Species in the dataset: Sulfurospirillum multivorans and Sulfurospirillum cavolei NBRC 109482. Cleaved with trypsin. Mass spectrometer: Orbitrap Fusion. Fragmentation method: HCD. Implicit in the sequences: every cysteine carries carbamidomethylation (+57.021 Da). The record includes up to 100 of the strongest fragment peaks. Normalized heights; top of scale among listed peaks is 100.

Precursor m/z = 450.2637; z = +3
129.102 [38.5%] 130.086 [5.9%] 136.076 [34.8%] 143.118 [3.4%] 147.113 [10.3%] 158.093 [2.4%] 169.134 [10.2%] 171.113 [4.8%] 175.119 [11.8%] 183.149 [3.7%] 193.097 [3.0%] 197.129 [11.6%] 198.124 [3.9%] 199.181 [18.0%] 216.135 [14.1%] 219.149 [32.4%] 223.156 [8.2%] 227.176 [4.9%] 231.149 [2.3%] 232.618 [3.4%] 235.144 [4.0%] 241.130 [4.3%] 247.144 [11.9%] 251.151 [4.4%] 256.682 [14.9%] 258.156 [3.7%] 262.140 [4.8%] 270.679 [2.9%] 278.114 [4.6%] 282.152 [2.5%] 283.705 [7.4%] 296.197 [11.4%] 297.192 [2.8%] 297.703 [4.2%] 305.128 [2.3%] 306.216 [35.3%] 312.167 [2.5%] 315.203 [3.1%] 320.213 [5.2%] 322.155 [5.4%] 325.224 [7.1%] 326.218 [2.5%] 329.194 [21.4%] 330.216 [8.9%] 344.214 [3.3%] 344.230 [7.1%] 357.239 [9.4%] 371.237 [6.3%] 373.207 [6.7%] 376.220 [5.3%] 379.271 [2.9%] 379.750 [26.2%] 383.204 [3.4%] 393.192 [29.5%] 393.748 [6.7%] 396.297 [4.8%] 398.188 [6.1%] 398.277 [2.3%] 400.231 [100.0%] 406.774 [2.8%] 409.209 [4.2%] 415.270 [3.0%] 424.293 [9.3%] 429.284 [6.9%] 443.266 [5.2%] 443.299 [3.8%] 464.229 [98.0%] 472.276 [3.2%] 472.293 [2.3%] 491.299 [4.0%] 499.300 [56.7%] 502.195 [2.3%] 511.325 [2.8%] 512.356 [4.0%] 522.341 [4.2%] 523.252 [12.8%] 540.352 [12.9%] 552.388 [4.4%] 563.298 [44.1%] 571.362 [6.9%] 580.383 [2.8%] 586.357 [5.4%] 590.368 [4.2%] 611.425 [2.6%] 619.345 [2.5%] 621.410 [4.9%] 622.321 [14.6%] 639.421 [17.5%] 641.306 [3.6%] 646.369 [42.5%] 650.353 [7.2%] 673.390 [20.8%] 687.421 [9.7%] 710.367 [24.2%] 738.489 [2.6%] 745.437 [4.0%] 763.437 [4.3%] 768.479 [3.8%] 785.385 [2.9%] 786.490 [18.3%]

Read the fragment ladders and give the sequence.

The precursor ion (m/z 450.2637, charge 3+) has a neutral mass of 1347.769 Da.

y ions in order from the C-terminus, measured from water plus a proton (19.018):
y1 175.119: +156.101 = R
y2 322.155: +147.036 = M(+15.99)
y3 393.192: +71.037 = A
y4 464.229: +71.037 = A
y5 563.298: +99.069 = V
y6 710.367: +147.069 = F
What remains between the final y ion and the whole peptide (MH+)? 638.41 = a stretch of undetermined residues

b ions read from the N-terminal end; the starting point is a proton (1.007):
b2 216.135: +215.128 = tentatively K + S, order unknown
b3 344.230: +128.095 = K
b5 540.352: +196.122 = tentatively P + V, order unknown
b6 639.421: +99.069 = V
b7 786.490: +147.069 = F

Together the steps give [gap 215.128]K[gap 196.122]VFVAAM(+15.99)R, with each open stretch written as its mass.

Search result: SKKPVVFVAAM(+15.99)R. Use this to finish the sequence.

215.128 = SK (calculated 215.127)
196.122 = PV (calculated 196.121)
Whole peptide: calculated 1347.770 Da, measured 1347.769.

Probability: 0.99
Peak identities: y4-CH4SO at 400.231, y4 at 464.229, y5-CH4SO at 499.300, y5 at 563.298, y6-CH4SO at 646.369, y3 at 393.192, y6 at 710.367, y3-CH4SO at 329.194, b7 at 786.490, b6 at 639.421, b2 at 216.135, b5 at 540.352, y1 at 175.119, PVV internal at 296.197, KPVV internal at 424.293, b3 at 344.230, KPV internal at 325.224, b7^2 at 393.748, y2 at 322.155, b6^2 at 320.213, PVVF internal at 443.266, b6-H2O at 621.410, b5-H2O at 522.341, y7-CH4SO at 745.437, a5 at 512.356, b2-H2O at 198.124, b7-H2O at 768.479, y2-CH4SO at 258.156, y4^2 at 232.618, b5^2 at 270.679, a6 at 611.425, b3-H2O at 326.218, y5^2 at 282.152, y1-NH3 at 158.093, y2-NH3 at 305.128